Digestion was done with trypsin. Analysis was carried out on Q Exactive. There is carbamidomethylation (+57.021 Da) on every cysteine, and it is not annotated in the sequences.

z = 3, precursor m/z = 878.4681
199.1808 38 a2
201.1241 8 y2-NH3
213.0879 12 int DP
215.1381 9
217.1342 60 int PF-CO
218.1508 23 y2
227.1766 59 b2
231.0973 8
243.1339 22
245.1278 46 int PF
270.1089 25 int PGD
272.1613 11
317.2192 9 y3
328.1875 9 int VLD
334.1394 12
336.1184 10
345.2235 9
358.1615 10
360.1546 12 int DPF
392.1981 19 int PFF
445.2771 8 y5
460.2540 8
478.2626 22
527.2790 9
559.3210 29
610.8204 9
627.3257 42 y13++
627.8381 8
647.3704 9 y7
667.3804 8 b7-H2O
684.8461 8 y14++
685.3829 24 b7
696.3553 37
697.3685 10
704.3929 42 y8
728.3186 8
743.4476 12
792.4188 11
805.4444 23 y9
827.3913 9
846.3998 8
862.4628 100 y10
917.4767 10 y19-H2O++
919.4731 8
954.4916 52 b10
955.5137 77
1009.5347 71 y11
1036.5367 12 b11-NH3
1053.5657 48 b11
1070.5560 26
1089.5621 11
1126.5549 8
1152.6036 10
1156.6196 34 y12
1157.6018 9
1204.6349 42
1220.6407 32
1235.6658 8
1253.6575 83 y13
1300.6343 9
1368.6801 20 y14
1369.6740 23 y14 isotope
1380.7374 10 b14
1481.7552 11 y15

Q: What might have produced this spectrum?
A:
1) ILVGSTNPGDVVLDPFFGTGTTGAVAK: 0.99

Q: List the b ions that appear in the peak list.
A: b2, b7, b10, b11 and b14.

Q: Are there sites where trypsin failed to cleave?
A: None.

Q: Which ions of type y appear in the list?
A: y2, y3, y5, y7, y8, y9, y10, y11, y12, y13, y14 and y15.